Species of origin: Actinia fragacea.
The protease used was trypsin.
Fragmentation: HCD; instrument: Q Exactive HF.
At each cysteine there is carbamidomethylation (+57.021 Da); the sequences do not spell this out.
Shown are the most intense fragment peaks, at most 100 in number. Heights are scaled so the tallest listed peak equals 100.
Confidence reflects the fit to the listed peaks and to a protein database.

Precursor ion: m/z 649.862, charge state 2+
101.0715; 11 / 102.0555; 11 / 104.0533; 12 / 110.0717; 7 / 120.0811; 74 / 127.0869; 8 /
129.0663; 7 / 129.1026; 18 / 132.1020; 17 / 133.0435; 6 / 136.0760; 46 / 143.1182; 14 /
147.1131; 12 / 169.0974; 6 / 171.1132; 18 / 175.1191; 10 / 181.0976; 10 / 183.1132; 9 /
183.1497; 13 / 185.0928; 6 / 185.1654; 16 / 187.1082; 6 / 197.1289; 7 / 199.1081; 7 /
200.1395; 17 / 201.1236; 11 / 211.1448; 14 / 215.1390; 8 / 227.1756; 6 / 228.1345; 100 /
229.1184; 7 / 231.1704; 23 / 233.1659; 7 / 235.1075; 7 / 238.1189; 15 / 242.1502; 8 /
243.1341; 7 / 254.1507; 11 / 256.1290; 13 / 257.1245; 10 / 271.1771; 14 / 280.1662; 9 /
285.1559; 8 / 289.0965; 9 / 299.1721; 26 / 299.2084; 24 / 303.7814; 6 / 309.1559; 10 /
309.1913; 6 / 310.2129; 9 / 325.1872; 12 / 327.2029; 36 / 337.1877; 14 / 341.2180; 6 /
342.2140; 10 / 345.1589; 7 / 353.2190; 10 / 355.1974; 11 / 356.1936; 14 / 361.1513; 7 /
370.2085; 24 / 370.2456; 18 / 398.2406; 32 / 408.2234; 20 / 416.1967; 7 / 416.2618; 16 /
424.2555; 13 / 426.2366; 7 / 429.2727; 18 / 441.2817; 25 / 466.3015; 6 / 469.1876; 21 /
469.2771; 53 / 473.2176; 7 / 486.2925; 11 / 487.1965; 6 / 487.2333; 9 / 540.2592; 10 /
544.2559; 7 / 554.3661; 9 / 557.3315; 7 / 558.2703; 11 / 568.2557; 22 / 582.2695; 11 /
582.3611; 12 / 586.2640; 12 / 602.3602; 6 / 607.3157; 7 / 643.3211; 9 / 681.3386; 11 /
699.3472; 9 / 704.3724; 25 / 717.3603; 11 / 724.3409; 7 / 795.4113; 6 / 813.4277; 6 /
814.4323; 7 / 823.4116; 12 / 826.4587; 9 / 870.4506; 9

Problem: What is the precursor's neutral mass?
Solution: Multiplying (m/z − 1.00728) by 2 gives a neutral mass of 1297.709 Da.

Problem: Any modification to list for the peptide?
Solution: No, nothing to report.

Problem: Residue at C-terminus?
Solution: Leucine or isoleucine, symbol L/I.

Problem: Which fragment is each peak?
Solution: y1 +L (132.1020); y2 +V (231.1704); y4 +PT (429.2727); y5 +G (486.2925); y6 +A (557.3315); y7 +C (717.3603); b3 +GGI (228.1345); b4 +V (327.2029); b5 +A (398.2406); b6 +A (469.2771); b7 +I (582.3611); b9 +CA (813.4277); b10 +G (870.4506); y7-H2O (699.3472); b4-H2O (309.1913); b9-H2O (795.4113); a3 (200.1395); a4 (299.2084); a5 (370.2456); a6 (441.2817); a7 (554.3661); int GPT-H2O (238.1189); int VAA (242.1502); int GPT (256.1290); int CAG (289.0965); int GIVA (341.2180); int AIC (345.1589); int GPTV (355.1974); int AAIC (416.1967); immonium C(cam) (133.0435)

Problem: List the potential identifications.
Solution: GGIVAAICAGPTVL
Certainty: 0.99